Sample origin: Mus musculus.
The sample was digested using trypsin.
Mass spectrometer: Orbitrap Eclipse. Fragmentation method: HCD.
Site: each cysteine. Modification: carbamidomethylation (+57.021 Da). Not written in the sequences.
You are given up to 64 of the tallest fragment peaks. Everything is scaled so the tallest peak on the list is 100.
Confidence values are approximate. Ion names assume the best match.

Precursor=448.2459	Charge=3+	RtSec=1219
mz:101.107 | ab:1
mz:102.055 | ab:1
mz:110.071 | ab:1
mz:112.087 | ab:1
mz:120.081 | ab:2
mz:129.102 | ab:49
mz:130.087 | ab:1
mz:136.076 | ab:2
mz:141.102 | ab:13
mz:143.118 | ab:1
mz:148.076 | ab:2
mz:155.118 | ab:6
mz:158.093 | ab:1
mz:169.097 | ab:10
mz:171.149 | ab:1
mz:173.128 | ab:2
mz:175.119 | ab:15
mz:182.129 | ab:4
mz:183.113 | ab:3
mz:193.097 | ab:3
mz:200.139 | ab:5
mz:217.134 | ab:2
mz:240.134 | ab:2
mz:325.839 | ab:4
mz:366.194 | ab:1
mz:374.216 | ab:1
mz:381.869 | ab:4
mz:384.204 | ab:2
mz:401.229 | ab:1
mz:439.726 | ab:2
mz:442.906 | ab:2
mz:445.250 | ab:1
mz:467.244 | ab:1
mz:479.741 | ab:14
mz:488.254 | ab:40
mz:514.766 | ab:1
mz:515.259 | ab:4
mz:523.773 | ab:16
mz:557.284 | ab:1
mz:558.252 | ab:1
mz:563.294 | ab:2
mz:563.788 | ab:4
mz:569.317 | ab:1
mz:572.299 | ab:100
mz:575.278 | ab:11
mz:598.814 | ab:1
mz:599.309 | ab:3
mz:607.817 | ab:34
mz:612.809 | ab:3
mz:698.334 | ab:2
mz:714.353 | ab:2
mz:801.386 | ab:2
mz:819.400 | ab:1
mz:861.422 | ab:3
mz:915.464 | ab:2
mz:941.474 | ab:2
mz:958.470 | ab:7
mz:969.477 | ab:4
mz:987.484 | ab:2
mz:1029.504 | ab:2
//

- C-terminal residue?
  Arginine (R)

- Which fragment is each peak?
  175.119 y1 +R; 575.278 y5; 366.194 y6 2+ +R; 439.726 y7 2+ +F; 488.254 y8 2+ +P; 523.773 y9 2+ +A; 572.299 y10 2+ +P; 381.869 y10 3+; 607.817 y11 2+ +A; 200.139 b2 +KA; 158.093 y1-NH3; 558.252 y5-NH3; 714.353 y6-NH3; 861.422 y7-NH3; 958.470 y8-NH3; 479.741 y8-NH3 2+; 1029.504 y9-NH3; 514.766 y9-H2O 2+; 515.259 y9-NH3 2+; 563.294 y10-H2O 2+; 563.788 y10-NH3 2+; 598.814 y11-H2O 2+; 599.309 y11-NH3 2+; 182.129 b2-H2O; 183.113 b2-NH3; 101.107 a1; 141.102 internal AP-CO; 169.097 internal AP; 240.134 internal APA; 401.229 internal PFR; 569.317 internal PAPFR; 102.055 E immonium; 112.087 R-NH3 immonium; 120.081 F immonium

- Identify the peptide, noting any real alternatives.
  KAPAPFRPSSER (confidence 0.99)